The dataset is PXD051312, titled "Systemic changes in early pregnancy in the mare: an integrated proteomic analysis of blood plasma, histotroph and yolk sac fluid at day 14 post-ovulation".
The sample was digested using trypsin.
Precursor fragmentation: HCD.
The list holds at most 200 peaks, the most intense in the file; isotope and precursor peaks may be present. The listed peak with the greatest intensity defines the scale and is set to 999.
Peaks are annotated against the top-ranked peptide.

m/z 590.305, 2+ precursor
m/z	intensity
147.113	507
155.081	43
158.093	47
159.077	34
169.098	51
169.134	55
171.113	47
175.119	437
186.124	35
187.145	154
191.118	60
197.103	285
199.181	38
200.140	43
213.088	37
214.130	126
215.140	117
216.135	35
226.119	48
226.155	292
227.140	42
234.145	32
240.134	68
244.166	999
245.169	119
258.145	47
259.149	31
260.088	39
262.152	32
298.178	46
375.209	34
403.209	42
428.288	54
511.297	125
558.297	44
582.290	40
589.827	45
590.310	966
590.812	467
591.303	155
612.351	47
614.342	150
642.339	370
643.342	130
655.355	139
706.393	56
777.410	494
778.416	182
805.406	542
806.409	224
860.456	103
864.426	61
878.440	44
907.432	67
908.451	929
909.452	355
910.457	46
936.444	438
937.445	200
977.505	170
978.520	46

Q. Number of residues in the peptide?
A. It contains 10 residues.

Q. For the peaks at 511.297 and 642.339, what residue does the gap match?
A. Taking the difference yields 131.042, in agreement with methionine (M), residue mass 131.040.

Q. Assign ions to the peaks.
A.
- y1, 147.11
- b2-17, 197.10
- b2, 214.13
- y2-18, 226.16
- y2-17, 227.14
- y2, 244.17
- y2 13C, 245.17
- internal-PVT, 298.18
- y3, 375.21
- b7^2, 403.21
- b5, 511.30
- a6, 614.34
- b6, 642.34
- b6 13C, 643.34
- a7, 777.41
- a7 13C, 778.42
- b7, 805.41
- b7 13C, 806.41
- a8, 908.45
- a8 13C, 909.45
- a8 13C2, 910.46
- b8, 936.44
- b8 13C, 937.45

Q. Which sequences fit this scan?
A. {"GRPVTMYMPK": "99%"}

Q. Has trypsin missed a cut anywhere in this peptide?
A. None.

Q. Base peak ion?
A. Identity of m/z 244.166: y2 - the last 2 residues (PK), charge 1+.